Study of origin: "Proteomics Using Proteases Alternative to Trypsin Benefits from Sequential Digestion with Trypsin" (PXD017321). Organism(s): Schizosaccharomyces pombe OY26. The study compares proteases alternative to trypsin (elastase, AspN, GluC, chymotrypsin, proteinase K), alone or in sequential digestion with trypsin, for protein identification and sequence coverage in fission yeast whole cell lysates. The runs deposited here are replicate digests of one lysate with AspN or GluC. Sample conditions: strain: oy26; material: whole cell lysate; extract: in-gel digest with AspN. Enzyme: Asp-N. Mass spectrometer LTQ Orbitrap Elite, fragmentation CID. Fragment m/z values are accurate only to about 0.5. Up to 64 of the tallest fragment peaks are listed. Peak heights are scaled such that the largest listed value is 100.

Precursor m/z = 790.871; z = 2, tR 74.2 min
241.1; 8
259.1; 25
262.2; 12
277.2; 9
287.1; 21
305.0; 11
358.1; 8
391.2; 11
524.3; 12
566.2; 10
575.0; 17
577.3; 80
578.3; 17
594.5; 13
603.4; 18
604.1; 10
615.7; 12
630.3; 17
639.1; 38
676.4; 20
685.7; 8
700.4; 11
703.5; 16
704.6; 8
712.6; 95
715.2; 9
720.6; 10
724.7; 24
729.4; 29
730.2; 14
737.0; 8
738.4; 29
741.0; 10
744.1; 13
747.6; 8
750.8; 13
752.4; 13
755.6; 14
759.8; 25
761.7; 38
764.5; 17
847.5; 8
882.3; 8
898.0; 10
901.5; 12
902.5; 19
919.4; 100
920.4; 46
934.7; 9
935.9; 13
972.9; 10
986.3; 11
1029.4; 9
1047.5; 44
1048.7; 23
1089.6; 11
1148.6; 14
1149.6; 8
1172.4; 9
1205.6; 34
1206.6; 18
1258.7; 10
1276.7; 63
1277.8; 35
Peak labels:
- 262.2: y2+
- 391.2: y3+
- 577.3: y4+
- 676.4: y5+
- 919.4: y7+
- 1047.5: y8+
- 524.3: y8++
- 1148.6: y9+
- 575.0: y9++
- 1205.6: y10+
- 603.4: y10++
- 1276.7: y11+
- 639.1: y11++
- 712.6: y12++
- 305.0: b2+
- 738.4: b12++
- 901.5: y7-H2O+
- 1258.7: y11-H2O+
- 287.1: b2-H2O+
- 358.1: b3-H2O+
- 277.2: a2+
- 578.3: y4+ isotope
- 920.4: y7+ isotope
- 1048.7: y8+ isotope
- 1149.6: y9+ isotope
- 1206.6: y10+ isotope
- 1277.8: y11+ isotope
Interpretation: (+42.01)-DFAGTKENVWERS [0.85]
Modifications: acetylation on the N-terminus; Chemical formula: C69H101N19O24; Bond coverage: 11 of 12; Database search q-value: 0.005; Precursor neutral mass: 1579.727 Da